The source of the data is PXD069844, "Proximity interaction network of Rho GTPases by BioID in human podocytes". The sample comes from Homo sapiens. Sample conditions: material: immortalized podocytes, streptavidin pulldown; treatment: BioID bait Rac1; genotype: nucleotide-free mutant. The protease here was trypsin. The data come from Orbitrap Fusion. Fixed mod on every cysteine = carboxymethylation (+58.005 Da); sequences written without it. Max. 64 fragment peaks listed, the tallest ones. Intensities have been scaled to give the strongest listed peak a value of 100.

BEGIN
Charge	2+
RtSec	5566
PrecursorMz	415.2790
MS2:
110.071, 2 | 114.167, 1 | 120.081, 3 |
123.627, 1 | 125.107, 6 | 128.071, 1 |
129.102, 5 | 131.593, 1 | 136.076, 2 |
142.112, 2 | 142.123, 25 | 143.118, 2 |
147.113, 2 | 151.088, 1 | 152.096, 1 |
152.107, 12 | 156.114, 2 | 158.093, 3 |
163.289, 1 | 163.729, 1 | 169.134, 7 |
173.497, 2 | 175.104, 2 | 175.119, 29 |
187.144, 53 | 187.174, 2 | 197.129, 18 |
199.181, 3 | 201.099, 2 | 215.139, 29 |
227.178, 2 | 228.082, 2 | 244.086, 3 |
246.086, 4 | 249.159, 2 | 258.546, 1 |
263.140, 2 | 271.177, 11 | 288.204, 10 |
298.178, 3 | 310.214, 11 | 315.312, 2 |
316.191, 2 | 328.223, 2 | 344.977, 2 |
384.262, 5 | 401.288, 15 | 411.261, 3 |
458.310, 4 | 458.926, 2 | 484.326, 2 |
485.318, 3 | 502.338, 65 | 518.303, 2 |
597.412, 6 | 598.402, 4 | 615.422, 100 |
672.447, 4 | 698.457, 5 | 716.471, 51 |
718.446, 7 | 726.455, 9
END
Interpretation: LTLTILR
Assignment confidence: near certain
Modifications: none
Theoretical neutral mass: 828.5433 Da
Precursor error: +0.2 ppm
Backbone bonds with an ion: 6 of 6
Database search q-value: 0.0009
Specificity: one end was not made by the enzyme
Residues the ladder does not order: none
Assignments: 158.09 is y1-NH3+; 175.12 is y1+; 187.14 is a2+; 197.13 is b2-H2O+; 199.18 is int IL-CO; 215.14 is b2+; 227.18 is int IL; 271.18 is y2-NH3+; 288.20 is y2+; 298.18 is int TLT-H2O; 310.21 is b3-H2O+; 316.19 is int TLT; 328.22 is b3+; 384.26 is y3-NH3+; 401.29 is y3+; 411.26 is b4-H2O+; 484.33 is y4-H2O+; 502.34 is y4+; 597.41 is y5-H2O+; 598.40 is y5-NH3+; 615.42 is y5+; 698.46 is y6-H2O+; 716.47 is y6+